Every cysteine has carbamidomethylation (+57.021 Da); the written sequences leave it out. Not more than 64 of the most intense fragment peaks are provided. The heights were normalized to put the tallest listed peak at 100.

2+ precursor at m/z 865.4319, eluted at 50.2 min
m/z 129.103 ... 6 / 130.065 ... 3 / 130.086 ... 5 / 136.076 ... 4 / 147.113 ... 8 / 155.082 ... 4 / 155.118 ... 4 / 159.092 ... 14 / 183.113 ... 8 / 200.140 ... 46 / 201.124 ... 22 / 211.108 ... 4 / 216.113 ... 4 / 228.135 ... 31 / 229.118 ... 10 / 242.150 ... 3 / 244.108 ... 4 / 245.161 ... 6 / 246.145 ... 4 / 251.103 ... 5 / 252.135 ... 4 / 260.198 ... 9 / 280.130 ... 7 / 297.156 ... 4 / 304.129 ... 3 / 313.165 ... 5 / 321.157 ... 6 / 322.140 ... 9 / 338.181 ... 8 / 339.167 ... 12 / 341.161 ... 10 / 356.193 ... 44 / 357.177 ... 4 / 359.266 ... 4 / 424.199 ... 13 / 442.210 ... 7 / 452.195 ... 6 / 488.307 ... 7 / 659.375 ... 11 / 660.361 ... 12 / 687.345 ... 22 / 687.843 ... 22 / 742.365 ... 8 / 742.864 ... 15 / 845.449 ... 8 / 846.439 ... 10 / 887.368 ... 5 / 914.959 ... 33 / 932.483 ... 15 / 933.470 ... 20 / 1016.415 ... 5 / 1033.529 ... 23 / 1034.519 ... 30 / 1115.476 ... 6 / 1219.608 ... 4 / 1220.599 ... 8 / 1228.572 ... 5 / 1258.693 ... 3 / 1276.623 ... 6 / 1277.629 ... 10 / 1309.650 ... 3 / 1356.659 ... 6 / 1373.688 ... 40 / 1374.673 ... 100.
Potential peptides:
#1 NLQPGWTSWGN[Deamidated]EVLK (0.95)
PTMs: deamidation on N11 | Molecular formula: C79H116N20O24 | Error: +1.2 ppm | Intensity explained: 63% | Cleavages seen: 12 of 14 | Neutral mass: 1728.849 Da | Stretches of unproven order: N1-L2, G10-N11
Annotation: y1-H2O (129.103), y1-NH3 (130.086), y1 (147.113), PG internal (155.082), imm(W) (159.092), a2 (200.140), EV-CO internal (201.124), b2-NH3 (211.108), GW-CO internal (216.113), b2 (228.135), EV internal (229.118), LQ internal (242.150), GW internal (244.108), y2 (260.198), b3-H2O (338.181), b3-NH3 (339.167), PGW internal (341.161), b3 (356.193), y3 (359.266), PGWT internal (442.210), y4 (488.307), y6 (660.361), y12++ (687.843), y13-H2O++ (742.864), y7 (846.439), y8 (933.470), y9 (1034.519), y10 (1220.599), y11 (1277.629), y12-H2O (1356.659), y12 (1374.673)

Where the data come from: This one is from Homo sapiens. Digested with trypsin. The data were collected using HCD fragmentation.